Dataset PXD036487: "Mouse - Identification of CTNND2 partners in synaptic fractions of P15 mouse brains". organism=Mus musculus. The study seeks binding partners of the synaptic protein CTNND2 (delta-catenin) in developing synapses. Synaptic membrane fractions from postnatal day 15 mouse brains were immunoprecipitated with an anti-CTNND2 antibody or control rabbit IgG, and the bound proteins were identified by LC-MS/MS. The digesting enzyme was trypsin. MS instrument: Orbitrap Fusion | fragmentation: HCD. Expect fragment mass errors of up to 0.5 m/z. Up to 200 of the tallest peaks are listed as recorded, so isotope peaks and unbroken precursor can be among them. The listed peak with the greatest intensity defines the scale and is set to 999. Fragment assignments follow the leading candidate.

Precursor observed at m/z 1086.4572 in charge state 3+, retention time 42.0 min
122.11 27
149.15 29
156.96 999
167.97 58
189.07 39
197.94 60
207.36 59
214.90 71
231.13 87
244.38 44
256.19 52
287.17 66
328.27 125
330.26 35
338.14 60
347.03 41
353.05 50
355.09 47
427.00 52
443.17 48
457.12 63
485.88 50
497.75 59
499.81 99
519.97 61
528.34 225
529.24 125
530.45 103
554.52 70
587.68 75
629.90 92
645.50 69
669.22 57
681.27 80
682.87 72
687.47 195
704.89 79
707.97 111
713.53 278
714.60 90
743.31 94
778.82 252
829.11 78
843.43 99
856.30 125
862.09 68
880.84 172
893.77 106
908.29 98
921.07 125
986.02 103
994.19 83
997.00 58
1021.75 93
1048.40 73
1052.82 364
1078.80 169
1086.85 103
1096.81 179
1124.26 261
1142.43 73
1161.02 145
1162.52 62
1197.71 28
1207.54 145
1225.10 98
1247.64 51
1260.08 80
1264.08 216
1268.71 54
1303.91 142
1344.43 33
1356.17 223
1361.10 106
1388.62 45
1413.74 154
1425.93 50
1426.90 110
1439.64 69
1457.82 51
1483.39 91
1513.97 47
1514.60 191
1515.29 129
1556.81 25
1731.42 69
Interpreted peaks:
m/z 528.34: y(5)
m/z 743.31: y(7) +SQ
m/z 856.30: y(8) +I
m/z 713.53: y(14)^2
m/z 1556.81: y(15) +M
m/z 778.82: y(15)^2
m/z 843.43: y(16)^2 +E
m/z 893.77: y(17)^2 +T
m/z 1225.10: y(23)^2
m/z 1268.71: y(24)^2 +S
m/z 1514.60: y(29)^2
m/z 231.13: b(2) +TE
m/z 986.02: y(19)-H2O^2
m/z 1052.82: y(20)^2 or y(30)^3
Candidates, best first:
#1 TEDSDSSSEESDSDTEMPSAQDAISQPARGK (90%)
Mass error: +2.0 ppm
Matched intensity: 23%
Bond coverage: 10 of 30
Protein's organism: Mus musculus
Residues the ladder does not order: T1-E2, D3-S7, E9-D14, P18-A23, S25-Q26, P27-K31